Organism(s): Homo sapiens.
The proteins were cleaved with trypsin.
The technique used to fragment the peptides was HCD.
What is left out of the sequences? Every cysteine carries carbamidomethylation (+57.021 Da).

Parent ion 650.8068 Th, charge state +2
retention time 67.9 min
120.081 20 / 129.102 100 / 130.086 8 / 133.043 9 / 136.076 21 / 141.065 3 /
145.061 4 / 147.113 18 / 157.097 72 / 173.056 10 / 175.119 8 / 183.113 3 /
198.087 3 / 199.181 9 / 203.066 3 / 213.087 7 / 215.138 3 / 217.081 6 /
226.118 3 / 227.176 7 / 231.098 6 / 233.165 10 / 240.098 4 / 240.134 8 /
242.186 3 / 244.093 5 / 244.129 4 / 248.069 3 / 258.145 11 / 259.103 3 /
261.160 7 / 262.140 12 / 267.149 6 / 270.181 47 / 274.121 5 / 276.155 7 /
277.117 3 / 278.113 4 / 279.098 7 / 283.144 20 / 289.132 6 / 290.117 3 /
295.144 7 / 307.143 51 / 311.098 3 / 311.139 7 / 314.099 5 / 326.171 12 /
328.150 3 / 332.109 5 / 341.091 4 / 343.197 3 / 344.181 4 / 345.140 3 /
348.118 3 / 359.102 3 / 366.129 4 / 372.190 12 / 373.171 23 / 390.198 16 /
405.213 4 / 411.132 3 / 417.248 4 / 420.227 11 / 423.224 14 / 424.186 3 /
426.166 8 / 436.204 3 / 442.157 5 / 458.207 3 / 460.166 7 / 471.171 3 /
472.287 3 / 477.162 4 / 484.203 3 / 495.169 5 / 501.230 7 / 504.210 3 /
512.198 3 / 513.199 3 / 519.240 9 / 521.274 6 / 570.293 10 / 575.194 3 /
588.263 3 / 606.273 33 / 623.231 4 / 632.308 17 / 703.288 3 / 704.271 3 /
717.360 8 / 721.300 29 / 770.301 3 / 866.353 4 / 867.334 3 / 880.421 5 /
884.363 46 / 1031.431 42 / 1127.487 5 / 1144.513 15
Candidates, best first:
* (carb)-ILFYDSEQDK (firm, 99%)
Elemental formula: C58H85N13O21
Theoretical neutral mass: 1299.5983 Da
Mass error: +0.6 ppm
Protein match: Rho-associated protein kinase 2 (ROCK2, O75116)
Residues: 1182-1191
Observed mass: 1299.599 Da
Stretches of unproven order: none
Fragment ions: 120.081 (imm F), 129.102 (a1), 130.086 (y1-NH3), 136.076 (imm Y), 147.113 (y1), 157.097 (b1), 203.066 (internal DS), 217.081 (internal SE), 233.165 (internal LF-CO), 242.186 (a2), 244.093 (internal QD), 244.129 (y2-H2O), 261.160 (internal LF), 262.140 (y2), 270.181 (b2), 279.098 (internal YD), 283.144 (internal FY-CO), 311.139 (internal FY), 314.099 (internal DSE-H2O), 332.109 (internal DSE), 345.140 (internal SEQ), 348.118 (internal YDS-H2O), 366.129 (internal YDS), 372.190 (y3-H2O), 373.171 (y3-NH3), 390.198 (y3), 417.248 (b3), 426.166 (internal FYD), 460.166 (internal DSEQ), 495.169 (internal YDSE), 501.230 (y4-H2O), 513.199 (internal FYDS), 519.240 (y4), 588.263 (y5-H2O), 606.273 (y5), 703.288 (y6-H2O), 704.271 (y6-NH3), 721.300 (y6), 866.353 (y7-H2O), 867.334 (y7-NH3), 884.363 (y7), 1031.431 (y8), 1127.487 (y9-NH3), 1144.513 (y9)